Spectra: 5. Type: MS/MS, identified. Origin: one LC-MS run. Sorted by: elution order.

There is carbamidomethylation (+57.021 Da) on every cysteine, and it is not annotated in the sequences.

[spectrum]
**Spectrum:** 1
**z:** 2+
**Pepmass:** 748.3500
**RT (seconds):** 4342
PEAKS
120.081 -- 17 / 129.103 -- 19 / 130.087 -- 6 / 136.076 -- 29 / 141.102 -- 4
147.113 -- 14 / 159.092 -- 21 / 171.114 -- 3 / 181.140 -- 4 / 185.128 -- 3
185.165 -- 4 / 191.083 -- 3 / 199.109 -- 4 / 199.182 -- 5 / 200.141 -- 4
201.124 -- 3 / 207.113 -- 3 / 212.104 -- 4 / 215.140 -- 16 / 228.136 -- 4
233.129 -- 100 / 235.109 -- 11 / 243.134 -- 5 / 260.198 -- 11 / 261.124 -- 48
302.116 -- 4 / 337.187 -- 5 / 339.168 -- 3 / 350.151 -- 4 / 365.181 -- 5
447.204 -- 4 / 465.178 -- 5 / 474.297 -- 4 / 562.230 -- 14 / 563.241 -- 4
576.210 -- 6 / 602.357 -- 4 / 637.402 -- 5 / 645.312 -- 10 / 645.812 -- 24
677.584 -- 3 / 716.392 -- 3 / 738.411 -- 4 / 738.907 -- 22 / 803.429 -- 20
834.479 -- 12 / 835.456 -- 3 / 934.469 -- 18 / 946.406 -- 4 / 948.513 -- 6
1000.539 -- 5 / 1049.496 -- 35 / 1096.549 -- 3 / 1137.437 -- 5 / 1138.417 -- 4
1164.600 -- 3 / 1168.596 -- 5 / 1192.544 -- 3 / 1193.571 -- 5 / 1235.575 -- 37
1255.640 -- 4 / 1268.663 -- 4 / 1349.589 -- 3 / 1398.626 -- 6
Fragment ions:
147.113: y(1)
260.198: y(2)
474.297: y(4)
602.357: y(5)
716.392: y(6)
803.429: y(7)
934.469: y(8)
1049.496: y(9)
1235.575: y(10)
261.124: b(2)
447.204: b(3)
562.230: b(4)
1137.437: b(9)
1349.589: b(11)
129.103: y(1)-H2O
130.087: y(1)-NH3
233.129: a(2)
302.116: WD internal
350.151: YW internal
465.178: YWD internal
136.076: Y immonium
159.092: W immonium
Candidates:
  PYWDMSNQDVIK (prob. 99%)
Calculated monoisotopic mass: 1494.6813 Da; Cleavages seen: 10 of 11; Neutral mass: 1494.685 Da; Stretches of unproven order: P1-Y2

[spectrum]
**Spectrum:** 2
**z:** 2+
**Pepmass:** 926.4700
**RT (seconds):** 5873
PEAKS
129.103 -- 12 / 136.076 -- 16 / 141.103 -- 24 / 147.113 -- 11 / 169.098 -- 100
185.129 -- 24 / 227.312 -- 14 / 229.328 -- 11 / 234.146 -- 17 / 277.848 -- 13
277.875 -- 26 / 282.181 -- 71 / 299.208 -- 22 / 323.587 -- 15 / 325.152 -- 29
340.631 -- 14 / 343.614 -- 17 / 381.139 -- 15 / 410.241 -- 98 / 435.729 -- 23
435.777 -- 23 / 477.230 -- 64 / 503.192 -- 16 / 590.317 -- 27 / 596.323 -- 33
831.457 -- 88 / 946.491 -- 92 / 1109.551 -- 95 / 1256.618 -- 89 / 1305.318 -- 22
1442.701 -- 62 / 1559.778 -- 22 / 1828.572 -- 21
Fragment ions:
147.113: y(1)
234.146: y(2)
477.230: y(4)
590.317: y(5)
831.457: y(8)
946.491: y(9)
1109.551: y(10)
1256.618: y(11)
1442.701: y(12)
169.098: b(2)
282.181: b(3)
410.241: b(4)
596.323: b(5)
129.103: y(1)-H2O
141.103: a(2)
185.129: AL internal
136.076: Y immonium
Candidates:
  PALQWFYN(deam)GAILNESK (prob. 99%)
Calculated monoisotopic mass: 1850.9203 Da; Cleavages seen: 11 of 15; Source protein: BDNF/NT-3 growth factors receptor (NTRK2, Q16620); Protein positions: 313-328; Protein's organism: Homo sapiens; Neutral mass: 1850.925 Da; Stretches of unproven order: P1-A2, G9-I11, N13-E14

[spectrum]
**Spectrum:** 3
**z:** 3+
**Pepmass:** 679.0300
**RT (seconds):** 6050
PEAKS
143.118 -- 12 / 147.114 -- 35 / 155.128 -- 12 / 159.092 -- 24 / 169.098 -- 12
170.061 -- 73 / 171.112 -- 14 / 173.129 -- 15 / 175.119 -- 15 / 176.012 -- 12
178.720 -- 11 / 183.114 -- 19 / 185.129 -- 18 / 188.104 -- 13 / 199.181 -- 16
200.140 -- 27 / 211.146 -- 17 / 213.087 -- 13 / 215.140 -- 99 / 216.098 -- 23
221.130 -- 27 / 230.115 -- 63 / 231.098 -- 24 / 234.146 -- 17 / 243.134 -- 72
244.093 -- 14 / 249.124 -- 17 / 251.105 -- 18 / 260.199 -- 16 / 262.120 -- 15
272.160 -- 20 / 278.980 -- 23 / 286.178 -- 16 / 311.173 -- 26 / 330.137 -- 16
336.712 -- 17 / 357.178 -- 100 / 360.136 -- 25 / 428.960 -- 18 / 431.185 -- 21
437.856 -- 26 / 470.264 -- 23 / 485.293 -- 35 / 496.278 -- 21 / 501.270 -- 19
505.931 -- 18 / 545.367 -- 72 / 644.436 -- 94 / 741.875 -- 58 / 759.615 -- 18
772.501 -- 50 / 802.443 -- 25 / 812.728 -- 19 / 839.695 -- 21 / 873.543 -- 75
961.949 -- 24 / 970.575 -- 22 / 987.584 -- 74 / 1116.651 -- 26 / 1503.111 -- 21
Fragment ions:
147.114: y(1)
260.199: y(2)
545.367: y(5)
644.436: y(6)
772.501: y(7)
873.543: y(8)
987.584: y(9)
243.134: b(2)
357.178: b(3)
470.264: b(4)
485.293: y(9)-H2O 2+
1116.651: y(10)-H2O
215.140: a(2)
185.129: AL internal
188.104: NT-CO internal
213.087: TE-H2O internal
216.098: NT internal
230.115: TQ internal
231.098: TE internal
244.093: EN internal
262.120: FN internal
272.160: VTA internal
286.178: TAL internal
Candidates:
  IENLTEEAFNTQVTALIK via the M+1 peak (prob. 90%)
Calculated monoisotopic mass: 2033.0681 Da; Cleavages seen: 10 of 17; Source protein: Nardilysin (NRDC, O43847); Protein positions: 1006-1023; Protein's organism: Homo sapiens; Neutral mass: 2034.068 Da (M+1 peak); Stretches of unproven order: I1-E2, T5-F9, T14-L16

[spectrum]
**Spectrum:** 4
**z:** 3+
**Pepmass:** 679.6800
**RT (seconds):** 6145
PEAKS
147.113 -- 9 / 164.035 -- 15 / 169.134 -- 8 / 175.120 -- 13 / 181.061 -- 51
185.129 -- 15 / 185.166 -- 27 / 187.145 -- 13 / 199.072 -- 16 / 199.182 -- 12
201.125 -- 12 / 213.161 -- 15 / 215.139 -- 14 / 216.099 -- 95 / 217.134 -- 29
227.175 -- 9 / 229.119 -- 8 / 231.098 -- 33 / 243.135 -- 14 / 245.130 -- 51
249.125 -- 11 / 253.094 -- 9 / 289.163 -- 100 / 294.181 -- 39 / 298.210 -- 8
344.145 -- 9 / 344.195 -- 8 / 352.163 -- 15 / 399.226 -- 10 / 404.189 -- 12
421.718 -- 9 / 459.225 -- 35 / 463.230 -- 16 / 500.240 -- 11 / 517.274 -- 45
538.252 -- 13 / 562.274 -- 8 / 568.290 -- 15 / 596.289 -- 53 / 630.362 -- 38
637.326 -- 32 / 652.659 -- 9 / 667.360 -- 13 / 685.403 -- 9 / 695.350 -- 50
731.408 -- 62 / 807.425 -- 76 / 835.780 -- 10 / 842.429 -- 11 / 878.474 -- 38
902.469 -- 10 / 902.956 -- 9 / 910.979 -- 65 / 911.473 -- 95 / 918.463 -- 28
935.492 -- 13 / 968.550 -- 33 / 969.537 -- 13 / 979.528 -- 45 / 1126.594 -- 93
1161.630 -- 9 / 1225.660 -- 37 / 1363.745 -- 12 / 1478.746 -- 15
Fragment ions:
175.120: y(1)
289.163: y(2)
404.189: y(3)
517.274: y(4)
630.362: y(5)
731.408: y(6)
878.474: y(7)
979.528: y(8)
1126.594: y(9)
1225.660: y(10)
910.979: y(15) 2+
216.099: b(2)
500.240: y(4)-NH3
902.469: y(15)-NH3 2+
199.072: b(2)-NH3
352.163: VDH internal
459.225: PFVD internal
596.289: PFVDH internal
695.350: PFVDHV internal
911.473: y(15) 2+ M+1
Candidates:
  SQPFVDHVFTFTILDNR via the M+1 peak (prob. 90%)
Calculated monoisotopic mass: 2035.0163 Da; Cleavages seen: 11 of 16; Source protein: Ribosome biogenesis protein BRX1 homolog (BRIX1, Q8TDN6); Protein positions: 198-214; Protein's organism: Homo sapiens; Neutral mass: 2036.018 Da (M+1 peak); Stretches of unproven order: S1-Q2, P3-H7

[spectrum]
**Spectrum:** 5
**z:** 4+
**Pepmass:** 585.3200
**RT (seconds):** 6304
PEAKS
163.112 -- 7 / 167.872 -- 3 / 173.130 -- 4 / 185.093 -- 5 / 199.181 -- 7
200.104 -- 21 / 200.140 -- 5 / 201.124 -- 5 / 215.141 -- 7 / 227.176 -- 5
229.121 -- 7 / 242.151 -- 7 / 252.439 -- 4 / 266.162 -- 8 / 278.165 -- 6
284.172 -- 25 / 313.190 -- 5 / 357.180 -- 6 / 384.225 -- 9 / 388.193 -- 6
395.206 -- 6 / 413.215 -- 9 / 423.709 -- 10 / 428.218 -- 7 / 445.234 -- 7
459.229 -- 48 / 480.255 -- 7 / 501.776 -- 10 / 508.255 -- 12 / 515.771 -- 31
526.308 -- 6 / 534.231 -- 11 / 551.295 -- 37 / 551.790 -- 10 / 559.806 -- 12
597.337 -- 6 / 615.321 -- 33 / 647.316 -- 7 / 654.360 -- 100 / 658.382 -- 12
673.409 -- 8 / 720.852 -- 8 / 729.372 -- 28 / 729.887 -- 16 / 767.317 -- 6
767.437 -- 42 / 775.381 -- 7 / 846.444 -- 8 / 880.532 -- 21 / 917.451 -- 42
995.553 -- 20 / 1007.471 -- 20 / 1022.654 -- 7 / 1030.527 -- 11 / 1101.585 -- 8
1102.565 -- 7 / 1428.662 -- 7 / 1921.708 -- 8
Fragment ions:
284.172: y(2)
413.215: y(3)
526.308: y(4)
597.337: y(5)
654.360: y(6)
767.437: y(7)
384.225: y(7) 2+
880.532: y(8)
995.553: y(9)
185.093: b(2)
534.231: b(5)
647.316: b(6)
775.381: b(7)
388.193: b(7) 2+
423.709: b(8) 2+
917.451: b(9)
459.229: b(9) 2+
1030.527: b(10)
515.771: b(10) 2+
1101.585: b(11)
551.295: b(11) 2+
615.321: b(12) 2+
729.372: b(14) 2+
266.162: y(2)-H2O
395.206: y(3)-H2O
720.852: b(14)-NH3 2+
199.181: LL-CO internal
200.104: QA internal
201.124: LD-CO internal
227.176: LL internal
229.121: LD internal
242.151: IQ internal
313.190: IQA internal
357.180: QLD internal
428.218: AQLD internal
Candidates:
  PSPDHIQAAIAQLDLLGALEHK via the M+1 peak (prob. 90%)
Calculated monoisotopic mass: 2336.2488 Da; Cleavages seen: 17 of 21; Source protein: ATP-dependent RNA helicase DHX33 (DHX33, Q9H6R0); Protein positions: 463-484; Protein's organism: Homo sapiens; Neutral mass: 2337.251 Da (M+1 peak); Stretches of unproven order: P1-S2, P3-H5, H21-K22

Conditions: The origin of the sample is Homo sapiens. Conditions of this sample: material: cultured cells; fraction: HILIC fraction 08. The protease used was trypsin. Precursors were fragmented using HCD.